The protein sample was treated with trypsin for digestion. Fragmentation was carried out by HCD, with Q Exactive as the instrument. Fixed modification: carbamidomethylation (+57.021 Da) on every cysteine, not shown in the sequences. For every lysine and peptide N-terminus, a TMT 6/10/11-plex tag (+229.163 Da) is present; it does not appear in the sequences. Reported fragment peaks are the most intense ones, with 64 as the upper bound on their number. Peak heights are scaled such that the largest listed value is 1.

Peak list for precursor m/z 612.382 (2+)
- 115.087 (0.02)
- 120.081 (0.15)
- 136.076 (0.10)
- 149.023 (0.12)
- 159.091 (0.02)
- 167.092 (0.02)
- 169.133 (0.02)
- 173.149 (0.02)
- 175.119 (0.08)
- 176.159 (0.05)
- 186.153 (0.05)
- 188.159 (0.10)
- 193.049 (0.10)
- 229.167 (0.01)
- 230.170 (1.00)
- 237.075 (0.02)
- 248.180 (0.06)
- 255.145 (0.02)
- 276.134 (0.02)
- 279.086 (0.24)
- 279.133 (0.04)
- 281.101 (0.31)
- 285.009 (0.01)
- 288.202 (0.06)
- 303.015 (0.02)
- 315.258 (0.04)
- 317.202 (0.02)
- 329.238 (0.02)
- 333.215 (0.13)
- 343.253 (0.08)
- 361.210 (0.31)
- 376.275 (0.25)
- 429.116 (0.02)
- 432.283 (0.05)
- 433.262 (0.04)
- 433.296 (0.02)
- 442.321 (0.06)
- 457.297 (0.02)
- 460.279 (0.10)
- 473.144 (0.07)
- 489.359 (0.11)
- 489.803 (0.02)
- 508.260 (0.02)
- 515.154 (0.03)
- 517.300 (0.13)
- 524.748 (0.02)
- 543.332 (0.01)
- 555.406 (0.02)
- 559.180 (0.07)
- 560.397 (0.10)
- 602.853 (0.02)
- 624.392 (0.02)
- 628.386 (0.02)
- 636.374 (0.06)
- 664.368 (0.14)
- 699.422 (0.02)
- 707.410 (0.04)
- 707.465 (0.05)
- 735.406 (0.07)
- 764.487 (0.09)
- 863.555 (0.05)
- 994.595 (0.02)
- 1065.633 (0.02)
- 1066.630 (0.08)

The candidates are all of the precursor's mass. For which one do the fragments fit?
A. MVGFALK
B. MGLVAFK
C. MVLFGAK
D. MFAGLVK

A, namely MVGFALK. How many b and y ions match? 12 for A, 4 for B, 6 for C and 4 for D.

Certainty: very high
Fragment matches:
376.275 → y1
489.359 → y2
560.397 → y3
707.465 → y4
764.487 → y5
863.555 → y6
432.283 → y6(2+)
361.210 → b1
460.279 → b2
517.300 → b3
664.368 → b4
735.406 → b5
333.215 → a1
636.374 → a4
707.410 → a5
276.134 → int(GFA)
120.081 → imm F
230.170 → tag ion